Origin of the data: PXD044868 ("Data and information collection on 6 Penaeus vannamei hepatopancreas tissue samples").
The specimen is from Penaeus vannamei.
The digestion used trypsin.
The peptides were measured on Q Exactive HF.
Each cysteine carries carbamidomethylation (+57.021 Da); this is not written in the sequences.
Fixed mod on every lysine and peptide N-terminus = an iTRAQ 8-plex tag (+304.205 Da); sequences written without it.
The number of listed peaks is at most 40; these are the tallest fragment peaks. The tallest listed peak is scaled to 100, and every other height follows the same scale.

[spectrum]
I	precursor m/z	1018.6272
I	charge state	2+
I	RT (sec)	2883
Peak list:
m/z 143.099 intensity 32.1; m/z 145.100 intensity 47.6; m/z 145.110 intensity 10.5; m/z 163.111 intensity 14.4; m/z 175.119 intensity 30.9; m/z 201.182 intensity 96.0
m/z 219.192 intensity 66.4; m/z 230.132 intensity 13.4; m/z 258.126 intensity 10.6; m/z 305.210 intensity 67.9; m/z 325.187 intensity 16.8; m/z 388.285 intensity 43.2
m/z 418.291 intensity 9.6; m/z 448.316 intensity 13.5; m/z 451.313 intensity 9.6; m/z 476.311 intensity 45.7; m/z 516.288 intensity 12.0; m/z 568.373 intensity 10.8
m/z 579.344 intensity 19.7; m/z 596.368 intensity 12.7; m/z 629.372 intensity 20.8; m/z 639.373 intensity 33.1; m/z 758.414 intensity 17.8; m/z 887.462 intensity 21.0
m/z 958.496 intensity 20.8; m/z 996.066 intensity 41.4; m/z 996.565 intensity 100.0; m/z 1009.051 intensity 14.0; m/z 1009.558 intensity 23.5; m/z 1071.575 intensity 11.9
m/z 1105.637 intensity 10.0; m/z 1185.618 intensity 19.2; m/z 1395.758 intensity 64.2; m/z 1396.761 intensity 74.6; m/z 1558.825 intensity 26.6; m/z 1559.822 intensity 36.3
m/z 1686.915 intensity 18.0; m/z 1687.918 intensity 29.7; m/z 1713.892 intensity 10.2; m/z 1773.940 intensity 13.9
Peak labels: y1 (451.313), y7 (1105.637)
Possible sequences:
#1 TVITVLPVEEVTK (confidence 0.60)
Measured neutral mass: 2035.240 Da